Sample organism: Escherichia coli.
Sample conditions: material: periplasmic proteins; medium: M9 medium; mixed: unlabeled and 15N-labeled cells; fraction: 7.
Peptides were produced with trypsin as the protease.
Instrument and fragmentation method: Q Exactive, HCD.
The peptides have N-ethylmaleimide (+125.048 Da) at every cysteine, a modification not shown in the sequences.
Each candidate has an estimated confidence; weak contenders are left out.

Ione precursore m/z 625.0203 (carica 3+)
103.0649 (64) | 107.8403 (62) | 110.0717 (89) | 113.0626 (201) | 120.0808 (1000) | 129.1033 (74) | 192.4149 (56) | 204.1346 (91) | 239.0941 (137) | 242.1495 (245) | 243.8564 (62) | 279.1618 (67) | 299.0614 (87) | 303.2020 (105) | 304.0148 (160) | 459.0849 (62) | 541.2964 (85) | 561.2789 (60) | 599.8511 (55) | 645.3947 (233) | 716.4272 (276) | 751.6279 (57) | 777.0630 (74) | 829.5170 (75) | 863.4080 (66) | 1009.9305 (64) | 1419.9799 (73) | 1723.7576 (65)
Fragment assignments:
- y2 +GK, 204.1346
- y3 +V, 303.2020
- y7, 645.3947
- y8 +A, 716.4272
- y9 +I, 829.5170
- b2 +IQ, 242.1495
- b5 +VEA, 541.2964
- y1-H2O, 129.1033
- imm F, 120.0808
Match: IQVEAPTGTFIASGVVVGK (confidence 90%)
Calculated mass: 1872.0357 Da
Mass error: +1.8 ppm
Share of listed intensity explained: 58%
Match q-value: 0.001
Protein: Glutamyl endopeptidase (sspA, P0C1U8)
Taxon: Staphylococcus aureus
Observed mass: 1872.039 Da
Peptide ends: one end was not made by the enzyme